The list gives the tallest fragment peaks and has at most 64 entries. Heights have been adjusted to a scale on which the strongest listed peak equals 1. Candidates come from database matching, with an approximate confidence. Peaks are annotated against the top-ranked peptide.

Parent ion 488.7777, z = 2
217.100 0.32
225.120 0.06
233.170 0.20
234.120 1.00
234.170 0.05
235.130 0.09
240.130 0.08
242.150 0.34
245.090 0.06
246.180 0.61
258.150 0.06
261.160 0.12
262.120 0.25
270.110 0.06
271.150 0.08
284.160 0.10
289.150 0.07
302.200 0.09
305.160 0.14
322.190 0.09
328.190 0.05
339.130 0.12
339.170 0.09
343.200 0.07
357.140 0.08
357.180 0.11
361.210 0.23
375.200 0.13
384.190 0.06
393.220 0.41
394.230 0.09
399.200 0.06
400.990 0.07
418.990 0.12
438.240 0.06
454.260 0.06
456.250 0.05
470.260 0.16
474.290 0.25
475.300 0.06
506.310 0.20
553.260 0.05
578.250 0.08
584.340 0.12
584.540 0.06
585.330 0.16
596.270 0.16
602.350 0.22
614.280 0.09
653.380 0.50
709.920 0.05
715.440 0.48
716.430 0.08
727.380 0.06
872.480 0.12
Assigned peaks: y2 (246.180); y3 (361.210); y4 (474.290); y5 (602.350); y6 (715.440); b2 (262.120); b3 (375.200); y3-H2O (343.200); y5-H2O (584.340); y5-NH3 (585.330); b2-NH3 (245.090); a2 (234.120); int(LQ) (242.150); int(FL) (261.160); int(LQID) (470.260)
Candidates: {"NFLQIDVK": "very strong"}
Modifications: none; Molecular formula: C45H73N11O13; Calculated monoisotopic mass: 975.5389 Da; Mass error: +2.0 ppm; Bond coverage: 5 of 7; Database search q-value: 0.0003; Measured neutral mass: 975.541 Da; Order taken from the database: N1-F2, V7-K8

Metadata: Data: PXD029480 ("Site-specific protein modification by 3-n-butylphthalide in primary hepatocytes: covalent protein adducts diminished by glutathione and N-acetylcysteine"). Material from Rattus norvegicus was analysed. Enzyme used for proteolysis: trypsin. Mass spectrometer used: Q Exactive HF-X.